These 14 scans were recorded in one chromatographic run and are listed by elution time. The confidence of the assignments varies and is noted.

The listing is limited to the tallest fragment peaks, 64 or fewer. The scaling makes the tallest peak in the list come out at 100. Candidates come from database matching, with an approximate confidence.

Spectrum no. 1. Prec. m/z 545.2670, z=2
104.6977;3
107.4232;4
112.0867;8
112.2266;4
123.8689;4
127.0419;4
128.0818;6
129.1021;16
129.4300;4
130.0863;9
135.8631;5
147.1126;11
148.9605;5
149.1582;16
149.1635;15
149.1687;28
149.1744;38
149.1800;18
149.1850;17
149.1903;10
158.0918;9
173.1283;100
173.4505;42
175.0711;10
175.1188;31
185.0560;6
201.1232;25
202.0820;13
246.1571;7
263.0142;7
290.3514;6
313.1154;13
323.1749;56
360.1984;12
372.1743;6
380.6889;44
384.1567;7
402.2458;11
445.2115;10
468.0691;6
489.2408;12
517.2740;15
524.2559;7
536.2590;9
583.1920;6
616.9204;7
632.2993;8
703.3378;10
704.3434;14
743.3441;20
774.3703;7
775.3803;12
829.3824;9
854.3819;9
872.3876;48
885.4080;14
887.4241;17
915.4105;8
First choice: SLEDRENAR (confidence 98%)
Precursor mass error: -1.5 ppm | Backbone bonds with an ion: 7 of 8 | From protein: Cobalt-precorrin-2 C(20)-methyltransferase (cobI, D5RA02) | Taxon: Fusobacterium nucleatum | Order taken from the database: S1-L2
Identified fragments: y1 (175.1188) | y2 (246.1571) | y3 (360.1984) | y4 (489.2408) | y5^2 (323.1749) | y6^2 (380.6889) | y7^2 (445.2115) | b2 (201.1232) | b8 (915.4105) | y1-NH3 (158.0918) | y6-NH3 (743.3441) | y6-NH3^2 (372.1743) | y7-NH3 (872.3876) | a2 (173.1283) | a8 (887.4241) | precursor-H2O^2 (536.2590) | Imm-R-NH3 (112.0867)

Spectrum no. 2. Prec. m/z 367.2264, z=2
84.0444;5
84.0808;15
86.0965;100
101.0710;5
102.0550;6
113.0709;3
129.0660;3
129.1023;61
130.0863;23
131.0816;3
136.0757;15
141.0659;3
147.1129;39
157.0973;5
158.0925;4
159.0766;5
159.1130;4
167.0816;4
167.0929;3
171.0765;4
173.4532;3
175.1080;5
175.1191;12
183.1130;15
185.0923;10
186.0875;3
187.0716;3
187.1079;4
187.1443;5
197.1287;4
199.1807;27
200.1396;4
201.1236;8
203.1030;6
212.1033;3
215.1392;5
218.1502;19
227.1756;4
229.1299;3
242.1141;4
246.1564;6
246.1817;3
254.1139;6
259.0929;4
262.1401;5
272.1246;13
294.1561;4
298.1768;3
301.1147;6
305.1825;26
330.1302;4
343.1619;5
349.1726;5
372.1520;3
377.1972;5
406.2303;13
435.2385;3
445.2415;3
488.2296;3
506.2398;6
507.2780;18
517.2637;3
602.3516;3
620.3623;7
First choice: ILTTSAK (confidence 98%)
Precursor mass error: +0.1 ppm | Backbone bonds with an ion: 6 of 6 | From protein: GTP cyclohydrolase 1 (folE, Q8RH43) | Taxon: Fusobacterium nucleatum | Order taken from the database: none
Identified fragments: y1 (147.1129) | y2 (218.1502) | y3 (305.1825) | y4 (406.2303) | y5 (507.2780) | y6 (620.3623) | b2 (227.1756) | y1-H2O (129.1023) | y1-NH3 (130.0863) | y2-H2O (200.1396) | y2-NH3 (201.1236) | y6-H2O (602.3516) | a2 (199.1807) | internal-SA-CO (131.0816) | internal-SA-H2O (141.0659) | internal-SA (159.0766) | internal-TT-CO (175.1080) | internal-TT-H2O (185.0923) | internal-LT-CO (187.1443) | internal-LT-H2O (197.1287) | internal-TT (203.1030) | internal-LT (215.1392) | Imm-K-NH3 (84.0808) | Imm-L/I (86.0965)

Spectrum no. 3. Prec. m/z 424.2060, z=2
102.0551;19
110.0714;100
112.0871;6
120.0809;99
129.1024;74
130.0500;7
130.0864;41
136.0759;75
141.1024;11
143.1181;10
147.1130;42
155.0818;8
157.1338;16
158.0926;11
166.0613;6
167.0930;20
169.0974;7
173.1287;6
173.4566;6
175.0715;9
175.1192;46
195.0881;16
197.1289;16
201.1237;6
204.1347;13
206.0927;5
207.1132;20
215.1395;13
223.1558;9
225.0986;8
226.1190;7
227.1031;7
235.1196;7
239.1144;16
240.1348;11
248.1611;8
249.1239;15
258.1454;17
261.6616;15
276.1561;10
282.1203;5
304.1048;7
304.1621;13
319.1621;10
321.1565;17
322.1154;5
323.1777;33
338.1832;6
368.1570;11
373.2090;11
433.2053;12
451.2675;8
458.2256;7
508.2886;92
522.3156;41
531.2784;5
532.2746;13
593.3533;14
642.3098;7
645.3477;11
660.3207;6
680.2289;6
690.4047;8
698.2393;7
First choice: DSHGLYR (confidence 90%)
Precursor mass error: -1.1 ppm | Backbone bonds with an ion: 5 of 6 | From protein: 1,4-alpha-glucan branching enzyme GlgB (glgB, Q8RF62) | Taxon: Fusobacterium nucleatum | Order taken from the database: D1-S2
Identified fragments: y1 (175.1192) | y2 (338.1832) | y3 (451.2675) | y4 (508.2886) | y5 (645.3477) | y5^2 (323.1777) | y1-NH3 (158.0926) | y2-NH3 (321.1565) | b3-H2O (322.1154) | a2 (175.0715) | internal-SHG (282.1203) | Imm-H (110.0714) | Imm-R-NH3 (112.0871) | Imm-Y (136.0759)

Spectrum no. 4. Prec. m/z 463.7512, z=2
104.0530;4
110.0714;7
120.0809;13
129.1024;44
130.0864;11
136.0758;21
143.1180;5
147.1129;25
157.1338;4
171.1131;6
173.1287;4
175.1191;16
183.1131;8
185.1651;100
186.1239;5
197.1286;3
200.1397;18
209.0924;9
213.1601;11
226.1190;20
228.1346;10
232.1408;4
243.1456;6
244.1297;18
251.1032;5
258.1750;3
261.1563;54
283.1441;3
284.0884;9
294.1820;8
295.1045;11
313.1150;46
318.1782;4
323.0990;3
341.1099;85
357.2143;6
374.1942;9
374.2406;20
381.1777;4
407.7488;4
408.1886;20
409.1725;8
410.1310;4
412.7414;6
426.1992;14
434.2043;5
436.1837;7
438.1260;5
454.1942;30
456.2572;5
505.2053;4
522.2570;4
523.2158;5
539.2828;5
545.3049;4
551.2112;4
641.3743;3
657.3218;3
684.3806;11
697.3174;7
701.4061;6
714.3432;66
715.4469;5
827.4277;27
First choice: [Gln->pyro-Glu]-QNDVILNK (confidence 80%); else none of these (confidence 20%)
Identified fragments: y1 (147.1129) | y2 (261.1563) | y3 (374.2406) | b3 (341.1099) | y1-H2O (129.1024) | y1-NH3 (130.0864) | y2-H2O (243.1456) | y2-NH3 (244.1297) | y3-NH3 (357.2143) | b3-H2O (323.0990) | a3 (313.1150)

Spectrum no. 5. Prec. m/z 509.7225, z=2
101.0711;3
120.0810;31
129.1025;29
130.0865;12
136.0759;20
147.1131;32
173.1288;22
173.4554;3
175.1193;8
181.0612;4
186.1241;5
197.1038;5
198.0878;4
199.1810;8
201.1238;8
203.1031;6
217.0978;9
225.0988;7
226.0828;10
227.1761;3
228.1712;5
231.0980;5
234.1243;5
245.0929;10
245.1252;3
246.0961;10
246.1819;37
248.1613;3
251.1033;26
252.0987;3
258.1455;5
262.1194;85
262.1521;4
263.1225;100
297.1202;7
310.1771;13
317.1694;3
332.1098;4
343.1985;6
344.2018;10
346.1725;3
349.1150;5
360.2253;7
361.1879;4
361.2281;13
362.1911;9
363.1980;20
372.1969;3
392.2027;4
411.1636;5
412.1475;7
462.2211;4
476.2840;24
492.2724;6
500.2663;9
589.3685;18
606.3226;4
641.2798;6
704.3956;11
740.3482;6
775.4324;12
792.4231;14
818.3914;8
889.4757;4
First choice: DYVTDDYK (confidence 75%); else none of these (confidence 25%)
Identified fragments: y1 (147.1131) | y2 (310.1771) | y5 (641.2798) | y6 (740.3482) | y1-H2O (129.1025) | y1-NH3 (130.0865) | a2 (251.1033) | Imm-Y (136.0759)
Further peaks fit a co-eluting peptide: QNADILTSR, charge 2, m/z 509.27; its peaks: y1 (175.1193) | y2 (262.1521) | y3 (363.1980) | y4 (476.2840) | y5 (589.3685) | y6 (704.3956) | y7 (775.4324) | y8 (889.4757)

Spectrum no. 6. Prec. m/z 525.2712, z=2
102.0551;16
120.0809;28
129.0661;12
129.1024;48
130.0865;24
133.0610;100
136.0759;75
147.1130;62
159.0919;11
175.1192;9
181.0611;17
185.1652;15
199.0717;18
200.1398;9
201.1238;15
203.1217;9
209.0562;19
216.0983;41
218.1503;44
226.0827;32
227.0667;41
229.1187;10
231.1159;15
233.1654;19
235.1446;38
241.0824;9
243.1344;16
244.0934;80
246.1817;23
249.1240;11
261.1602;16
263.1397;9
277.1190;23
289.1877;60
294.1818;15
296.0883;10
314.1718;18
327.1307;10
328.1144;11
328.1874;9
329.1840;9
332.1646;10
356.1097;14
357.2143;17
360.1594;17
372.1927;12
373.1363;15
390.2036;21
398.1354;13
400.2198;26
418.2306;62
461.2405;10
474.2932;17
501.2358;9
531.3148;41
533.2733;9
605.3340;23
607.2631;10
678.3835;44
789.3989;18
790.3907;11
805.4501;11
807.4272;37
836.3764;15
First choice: unknown
A peptide near this m/z would explain some peaks: DQEFIEAAK, charge 2, m/z 525.76; its peaks: y1 (147.1130) | y2 (218.1503) | b2 (244.0934) | y3 (289.1877) | b3 (373.1363) | y4 (418.2306) | y5 (531.3148) | y6 (678.3835) | y7 (807.4272)

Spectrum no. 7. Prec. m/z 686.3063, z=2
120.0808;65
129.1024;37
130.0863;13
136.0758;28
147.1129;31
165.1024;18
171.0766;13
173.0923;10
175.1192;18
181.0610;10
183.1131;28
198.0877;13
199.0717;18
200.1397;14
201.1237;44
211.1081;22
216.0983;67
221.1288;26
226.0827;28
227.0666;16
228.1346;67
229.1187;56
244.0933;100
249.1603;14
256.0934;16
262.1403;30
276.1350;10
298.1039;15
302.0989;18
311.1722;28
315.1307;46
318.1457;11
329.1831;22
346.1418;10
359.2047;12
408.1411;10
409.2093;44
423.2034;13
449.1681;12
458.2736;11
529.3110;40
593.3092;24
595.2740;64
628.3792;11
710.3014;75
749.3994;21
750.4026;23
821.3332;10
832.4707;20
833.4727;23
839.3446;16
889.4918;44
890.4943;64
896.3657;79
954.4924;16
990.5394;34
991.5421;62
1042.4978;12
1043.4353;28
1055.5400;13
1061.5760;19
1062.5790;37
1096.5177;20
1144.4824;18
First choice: no reliable match

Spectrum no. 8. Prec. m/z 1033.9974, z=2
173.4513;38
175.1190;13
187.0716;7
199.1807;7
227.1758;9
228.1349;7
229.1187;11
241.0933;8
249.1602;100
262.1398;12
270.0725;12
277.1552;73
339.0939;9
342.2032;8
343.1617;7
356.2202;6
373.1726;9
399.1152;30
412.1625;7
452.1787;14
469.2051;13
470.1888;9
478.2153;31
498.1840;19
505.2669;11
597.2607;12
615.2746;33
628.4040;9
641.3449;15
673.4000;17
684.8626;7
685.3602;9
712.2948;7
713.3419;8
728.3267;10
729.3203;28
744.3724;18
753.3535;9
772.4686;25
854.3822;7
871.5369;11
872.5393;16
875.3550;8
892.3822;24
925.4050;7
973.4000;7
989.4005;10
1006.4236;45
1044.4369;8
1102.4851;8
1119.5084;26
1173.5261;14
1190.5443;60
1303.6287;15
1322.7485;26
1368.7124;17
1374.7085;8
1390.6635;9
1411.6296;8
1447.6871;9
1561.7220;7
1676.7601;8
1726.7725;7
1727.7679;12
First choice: unidentified
A peptide near this m/z would explain some peaks: YLLDNGSIAINYNHSEDK, charge 2, m/z 1033.50; its peaks: y2 (262.1398) | b2 (277.1552) | y4 (478.2153) | b4 (505.2669) | y5 (615.2746) | y6 (729.3203) | y7 (892.3822) | y8 (1006.4236) | y9 (1119.5084) | y10 (1190.5443) | y11 (1303.6287) | y12 (1390.6635) | y13 (1447.6871) | y14 (1561.7220) | y15 (1676.7601)

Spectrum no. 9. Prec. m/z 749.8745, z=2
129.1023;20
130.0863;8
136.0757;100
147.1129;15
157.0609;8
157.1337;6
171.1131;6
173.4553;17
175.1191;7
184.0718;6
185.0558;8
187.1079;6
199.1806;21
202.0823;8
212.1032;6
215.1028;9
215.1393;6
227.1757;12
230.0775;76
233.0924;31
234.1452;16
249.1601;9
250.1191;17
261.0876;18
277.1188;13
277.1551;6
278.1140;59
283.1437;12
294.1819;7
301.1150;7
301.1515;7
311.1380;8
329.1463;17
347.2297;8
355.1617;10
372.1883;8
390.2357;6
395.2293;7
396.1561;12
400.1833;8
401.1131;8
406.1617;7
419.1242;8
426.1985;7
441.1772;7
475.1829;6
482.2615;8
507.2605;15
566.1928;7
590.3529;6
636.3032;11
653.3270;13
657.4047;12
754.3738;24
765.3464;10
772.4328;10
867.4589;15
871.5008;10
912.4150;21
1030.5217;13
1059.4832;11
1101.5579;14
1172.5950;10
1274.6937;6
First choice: none found
A peptide near this m/z would explain some peaks: YNYFFEEC[Carbamidomethyl]ISK, charge 2, m/z 750.33; its peaks: y1 (147.1129) | y2 (234.1452) | b2 (278.1140) | y3 (347.2297) | b3 (441.1772) | y4 (507.2605) | y5 (636.3032) | y6 (765.3464) | y7 (912.4150) | y8 (1059.4832)

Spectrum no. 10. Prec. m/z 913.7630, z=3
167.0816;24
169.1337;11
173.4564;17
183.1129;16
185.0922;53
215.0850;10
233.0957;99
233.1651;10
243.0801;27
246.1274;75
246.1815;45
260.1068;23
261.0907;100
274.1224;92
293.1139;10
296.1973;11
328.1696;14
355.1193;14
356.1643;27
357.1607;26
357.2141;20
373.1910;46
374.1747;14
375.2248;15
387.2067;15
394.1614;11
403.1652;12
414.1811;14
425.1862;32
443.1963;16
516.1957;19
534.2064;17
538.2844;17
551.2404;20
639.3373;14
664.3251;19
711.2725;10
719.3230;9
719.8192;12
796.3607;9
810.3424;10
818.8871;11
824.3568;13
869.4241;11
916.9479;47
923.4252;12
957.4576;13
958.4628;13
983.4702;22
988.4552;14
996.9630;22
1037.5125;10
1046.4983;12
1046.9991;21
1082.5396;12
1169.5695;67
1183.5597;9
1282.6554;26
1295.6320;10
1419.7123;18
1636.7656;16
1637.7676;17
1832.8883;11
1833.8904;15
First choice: none found
A peptide near this m/z would explain some peaks: EMIC[Carbamidomethyl]IVC[Carbamidomethyl]PVGC[Carbamidomethyl]HISVNTETYEVK, charge 3, m/z 913.43; its peaks: y2 (246.1815) | b2 (261.0907) | b3 (374.1747) | y3 (375.2248) | b4 (534.2064) | y4 (538.2844) | y5 (639.3373) | y7 (869.4241) | y8 (983.4702) | y9 (1082.5396) | y10 (1169.5695) | y11 (1282.6554) | y12 (1419.7123) | y14 (1636.7656) | y16 (1832.8883)

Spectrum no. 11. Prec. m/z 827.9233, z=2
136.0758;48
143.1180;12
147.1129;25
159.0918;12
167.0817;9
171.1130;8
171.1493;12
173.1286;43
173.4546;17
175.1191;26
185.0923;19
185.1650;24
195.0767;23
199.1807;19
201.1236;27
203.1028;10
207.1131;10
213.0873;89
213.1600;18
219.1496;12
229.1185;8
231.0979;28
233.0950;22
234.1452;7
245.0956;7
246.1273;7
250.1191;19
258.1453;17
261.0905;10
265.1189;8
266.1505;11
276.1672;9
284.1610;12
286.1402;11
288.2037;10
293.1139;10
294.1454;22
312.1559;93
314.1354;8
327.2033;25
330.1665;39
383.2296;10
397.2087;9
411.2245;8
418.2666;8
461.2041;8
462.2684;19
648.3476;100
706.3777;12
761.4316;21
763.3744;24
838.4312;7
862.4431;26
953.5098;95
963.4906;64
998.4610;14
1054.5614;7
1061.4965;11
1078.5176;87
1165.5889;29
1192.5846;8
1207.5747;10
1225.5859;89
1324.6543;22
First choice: LVNYPDPYYIELR (confidence 65%); else none of these (confidence 35%)
Identified fragments: y1 (175.1191) | y2 (288.2037) | y7 (953.5098) | y9 (1165.5889) | b2 (213.1600) | b3 (327.2033) | a2 (185.1650) | Imm-Y (136.0758)
Further peaks fit a co-eluting peptide: ETVVFDTVDWSVTR, charge 2, m/z 827.41; its peaks: b2 (231.0979) | y2 (276.1672) | b3 (330.1665) | y4 (462.2684) | y5 (648.3476) | y6 (763.3744) | y7 (862.4431) | y8 (963.4906) | y9 (1078.5176) | y10 (1225.5859) | y11 (1324.6543)

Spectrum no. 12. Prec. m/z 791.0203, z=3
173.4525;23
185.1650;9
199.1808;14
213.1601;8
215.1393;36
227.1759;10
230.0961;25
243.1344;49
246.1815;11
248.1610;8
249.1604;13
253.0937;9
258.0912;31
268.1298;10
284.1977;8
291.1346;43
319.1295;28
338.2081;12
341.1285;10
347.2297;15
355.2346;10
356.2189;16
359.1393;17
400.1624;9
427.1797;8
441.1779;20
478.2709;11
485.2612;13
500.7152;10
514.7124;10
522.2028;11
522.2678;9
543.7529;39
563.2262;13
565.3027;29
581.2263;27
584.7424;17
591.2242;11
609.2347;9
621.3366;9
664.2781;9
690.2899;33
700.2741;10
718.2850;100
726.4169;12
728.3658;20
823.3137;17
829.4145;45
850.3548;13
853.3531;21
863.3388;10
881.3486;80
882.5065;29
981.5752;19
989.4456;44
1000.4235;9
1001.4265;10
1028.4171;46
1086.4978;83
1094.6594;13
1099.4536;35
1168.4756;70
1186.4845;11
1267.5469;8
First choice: no peptide assigned

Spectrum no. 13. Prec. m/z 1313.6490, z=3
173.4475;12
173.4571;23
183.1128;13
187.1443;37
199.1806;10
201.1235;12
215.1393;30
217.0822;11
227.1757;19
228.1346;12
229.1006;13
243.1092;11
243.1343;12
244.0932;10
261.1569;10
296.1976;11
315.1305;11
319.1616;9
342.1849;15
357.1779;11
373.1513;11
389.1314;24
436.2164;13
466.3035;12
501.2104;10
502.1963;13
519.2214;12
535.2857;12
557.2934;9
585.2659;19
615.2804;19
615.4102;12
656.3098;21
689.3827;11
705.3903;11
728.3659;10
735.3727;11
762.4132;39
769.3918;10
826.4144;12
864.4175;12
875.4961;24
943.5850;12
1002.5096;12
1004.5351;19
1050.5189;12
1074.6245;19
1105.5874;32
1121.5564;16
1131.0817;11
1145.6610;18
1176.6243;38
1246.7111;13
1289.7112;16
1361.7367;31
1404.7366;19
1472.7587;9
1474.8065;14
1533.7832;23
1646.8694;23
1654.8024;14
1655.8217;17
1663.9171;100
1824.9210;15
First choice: none found

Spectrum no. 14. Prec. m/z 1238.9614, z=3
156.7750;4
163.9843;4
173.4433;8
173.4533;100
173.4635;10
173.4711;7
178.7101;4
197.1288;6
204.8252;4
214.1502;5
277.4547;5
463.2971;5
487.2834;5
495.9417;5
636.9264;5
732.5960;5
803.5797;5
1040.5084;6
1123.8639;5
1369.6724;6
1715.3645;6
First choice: unknown

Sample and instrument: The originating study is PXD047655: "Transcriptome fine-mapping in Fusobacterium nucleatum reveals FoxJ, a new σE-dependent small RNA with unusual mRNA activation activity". Species of origin: Fusobacterium nucleatum subsp. nucleatum ATCC 23726. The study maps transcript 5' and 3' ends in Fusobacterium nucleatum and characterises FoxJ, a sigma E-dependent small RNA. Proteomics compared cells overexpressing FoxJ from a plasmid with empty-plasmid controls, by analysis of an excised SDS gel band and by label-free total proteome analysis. Conditions of this sample: strain: ATCC 23726; material: cells; genome: NZ_CP028109.1. Cleavage enzyme: trypsin. Instrument = Orbitrap Fusion; fragmentation = HCD.